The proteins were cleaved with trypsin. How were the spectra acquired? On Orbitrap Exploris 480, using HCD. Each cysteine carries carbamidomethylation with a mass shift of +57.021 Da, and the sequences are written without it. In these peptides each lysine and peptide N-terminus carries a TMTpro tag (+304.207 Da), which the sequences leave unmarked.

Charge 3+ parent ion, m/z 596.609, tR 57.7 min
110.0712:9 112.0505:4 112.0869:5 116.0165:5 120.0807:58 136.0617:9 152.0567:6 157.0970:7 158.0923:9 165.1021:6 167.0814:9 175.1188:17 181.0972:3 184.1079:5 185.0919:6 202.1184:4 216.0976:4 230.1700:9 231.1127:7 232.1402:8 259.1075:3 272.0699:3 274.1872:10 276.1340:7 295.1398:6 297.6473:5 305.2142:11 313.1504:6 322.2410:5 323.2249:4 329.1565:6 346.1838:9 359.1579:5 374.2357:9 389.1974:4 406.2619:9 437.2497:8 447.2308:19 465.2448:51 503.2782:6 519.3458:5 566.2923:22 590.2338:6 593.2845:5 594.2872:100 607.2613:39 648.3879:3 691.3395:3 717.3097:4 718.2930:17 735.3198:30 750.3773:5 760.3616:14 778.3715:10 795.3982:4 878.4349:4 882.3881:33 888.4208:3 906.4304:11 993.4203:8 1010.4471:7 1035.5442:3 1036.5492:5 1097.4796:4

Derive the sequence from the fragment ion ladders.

Precursor: m/z 596.609; charge: 3+; neutral mass: 1786.805 Da.

The y ladder begins at 19.018 (water plus a proton) and is read from the C-terminus:
y1 175.1188: +156.1010 = R
y2 232.1402: +57.0214 = G
y3 346.1838: +114.0436 = N
y4 447.2308: +101.0470 = T
y5 607.2613: +160.0305 = C(+57.02)
y6 735.3198: +128.0585 = Q
y7 882.3881: +147.0683 = F
y8 1010.4471: +128.0590 = Q
y9 1097.4796: +87.0325 = S
MH+ exceeds the last y ion by 690.33, corresponding to a gap of unknown composition

For the b series, read from the N-terminus and start from a proton (1.007):
b1 465.2448: +464.2375 = C(+57.02) with the terminal +304.21
b2 594.2872: +129.0424 = E
b3 691.3395: +97.0523 = P
b4 778.3715: +87.0320 = S
b5 906.4304: +128.0589 = Q

Matched to CEPSQFQCTNGR, 1786.805 Da calc.

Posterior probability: 99%
Interpreted peaks: 594.2872 (b2+), 120.0807 (immonium F), 465.2448 (b1+), 607.2613 (y5+), 882.3881 (y7+), 735.3198 (y6+), 566.2923 (a2+), 447.2308 (y4+), 718.2930 (y6-NH3+), 175.1188 (y1+), 760.3616 (b4-H2O+), 906.4304 (b5+), 305.2142 (intact tag), 778.3715 (b4+), 158.0923 (y1-NH3+), 167.0814 (internal PS-H2O), 346.1838 (y3+), 232.1402 (y2+), 993.4203 (y8-NH3+), 437.2497 (a1+), 1010.4471 (y8+), 276.1340 (internal QF), 157.0970 (internal PS-CO), 329.1565 (y3-NH3+), 185.0919 (internal PS), 590.2338 (y5-NH3+), 295.1398 (internal PSQ-H2O), 313.1504 (internal PSQ), 112.0869 (immonium R-NH3), 359.1579 (y6-H2O++), 750.3773 (a4+), 1097.4796 (y9+), 717.3097 (y6-H2O+), 216.0976 (internal SQ), 878.4349 (a5+), 888.4208 (b5-H2O+), 691.3395 (b3+)